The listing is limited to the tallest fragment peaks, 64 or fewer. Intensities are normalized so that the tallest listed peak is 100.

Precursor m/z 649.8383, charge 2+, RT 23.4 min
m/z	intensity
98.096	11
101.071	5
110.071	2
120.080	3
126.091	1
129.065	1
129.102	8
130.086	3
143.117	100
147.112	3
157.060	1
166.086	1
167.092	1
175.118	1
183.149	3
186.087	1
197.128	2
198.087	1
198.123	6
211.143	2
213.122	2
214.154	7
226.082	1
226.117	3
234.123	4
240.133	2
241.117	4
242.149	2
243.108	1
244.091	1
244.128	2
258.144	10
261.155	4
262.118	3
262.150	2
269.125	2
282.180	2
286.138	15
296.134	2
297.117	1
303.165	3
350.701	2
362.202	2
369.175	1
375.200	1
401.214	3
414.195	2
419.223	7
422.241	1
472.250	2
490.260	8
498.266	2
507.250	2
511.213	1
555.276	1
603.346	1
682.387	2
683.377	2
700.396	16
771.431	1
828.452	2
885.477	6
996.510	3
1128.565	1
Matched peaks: [(101.071, "immonium Q"), (129.065, "int(GA)"), (129.102, "y1-H2O"), (130.086, "y1-NH3"), (143.117, "a1"), (147.112, "y1"), (183.149, "int(PL-CO)"), (186.087, "int(QG)"), (211.143, "int(PL)"), (226.117, "int(GAP)"), (242.149, "int(LAG)"), (243.108, "int(QGG)"), (244.091, "int(DQ)"), (244.128, "y2-NH3"), (258.144, "a2"), (261.155, "y2"), (282.180, "int(APL)"), (286.138, "b2"), (350.701, "y7 2+"), (362.202, "y3"), (401.214, "y4-H2O"), (414.195, "b3"), (419.223, "y4"), (472.250, "y5-H2O"), (490.260, "y5"), (498.266, "y11-H2O 2+"), (511.213, "b5-NH3"), (603.346, "y6"), (682.387, "y7-H2O"), (700.396, "y7"), (771.431, "y8"), (828.452, "y9"), (885.477, "y10"), (996.510, "y11-NH3"), (1128.565, "y12")]
Putative IDs: {"[+57.0215]-LDQGGAPLAGTNK": 0.90}
Calculated mass: 1297.6626 Da
Precursor error: -0.4 ppm
Bonds covered: 12 of 12
Observed mass: 1297.662 Da
Order taken from the database: none

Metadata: Recorded for this sample: genotype: wild type. The digest was prepared with trypsin. Ion dissociation was performed by HCD.